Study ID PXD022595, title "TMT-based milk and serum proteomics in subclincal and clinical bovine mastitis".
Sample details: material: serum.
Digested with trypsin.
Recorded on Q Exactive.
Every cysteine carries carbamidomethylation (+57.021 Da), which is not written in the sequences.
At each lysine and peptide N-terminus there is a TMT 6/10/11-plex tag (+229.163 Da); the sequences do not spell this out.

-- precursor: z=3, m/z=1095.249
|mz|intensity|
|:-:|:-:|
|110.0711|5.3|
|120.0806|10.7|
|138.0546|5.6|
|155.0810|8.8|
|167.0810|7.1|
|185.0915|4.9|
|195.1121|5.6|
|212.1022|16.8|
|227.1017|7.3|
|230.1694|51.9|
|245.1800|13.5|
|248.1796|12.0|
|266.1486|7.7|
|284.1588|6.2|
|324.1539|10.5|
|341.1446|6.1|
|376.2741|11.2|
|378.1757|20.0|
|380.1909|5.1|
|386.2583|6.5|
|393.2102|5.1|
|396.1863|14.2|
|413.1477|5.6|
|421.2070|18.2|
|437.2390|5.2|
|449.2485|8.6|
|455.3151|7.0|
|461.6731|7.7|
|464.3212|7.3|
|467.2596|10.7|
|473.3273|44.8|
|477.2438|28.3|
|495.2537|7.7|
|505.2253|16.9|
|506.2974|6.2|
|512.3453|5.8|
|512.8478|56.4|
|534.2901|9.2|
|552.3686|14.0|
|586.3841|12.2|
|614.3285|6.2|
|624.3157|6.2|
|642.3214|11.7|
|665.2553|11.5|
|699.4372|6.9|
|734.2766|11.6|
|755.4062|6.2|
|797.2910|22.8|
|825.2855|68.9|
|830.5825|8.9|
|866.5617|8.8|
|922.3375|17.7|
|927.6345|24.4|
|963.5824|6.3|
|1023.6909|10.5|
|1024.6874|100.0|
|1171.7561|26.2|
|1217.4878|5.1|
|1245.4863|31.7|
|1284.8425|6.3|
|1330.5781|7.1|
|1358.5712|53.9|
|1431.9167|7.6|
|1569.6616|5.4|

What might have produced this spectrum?
CDCCPPPELPGGPSVFIFPPKPK, probability 99%

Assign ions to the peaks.
y1+ +K = 376.27, y2+ +P = 473.33, y3+ +K = 830.58, y4+ +P = 927.63, y4++ = 464.32, y5+ +P = 1024.69, y5++ = 512.85, y6+ +F = 1171.76, y6++ = 586.38, y7+ +I = 1284.84, y8+ +F = 1431.92, y14++ = 963.58, b2+ +CD = 505.23, b3+ +C = 665.26, b4+ +C = 825.29, b5+ +P = 922.34, b8+ +PPE = 1245.49, b9+ +L = 1358.57, b12+ +PGG = 1569.66, y2-H2O+ = 455.32, a4+ = 797.29, a8+ = 1217.49, a9+ = 1330.58, int PG = 155.08, int PS-H2O = 167.08, int PS = 185.09, int PP = 195.11, int PGG = 212.10, int PE = 227.10, int PSV-H2O = 266.15, int PSV = 284.16, int PPE = 324.15, int PGGPS = 396.19, int PPPE = 421.21, int PPEL = 437.24, int PGGPSV = 495.25, int PPPEL = 534.29, int PPK = 552.37, int FPPK = 699.44, immonium F = 120.08, tag ion = 230.17

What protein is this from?
Ig-like domain-containing protein (A0A3Q1M3L6), residues 132 to 154.

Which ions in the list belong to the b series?
b2, b3, b4, b5, b8, b9 and b12.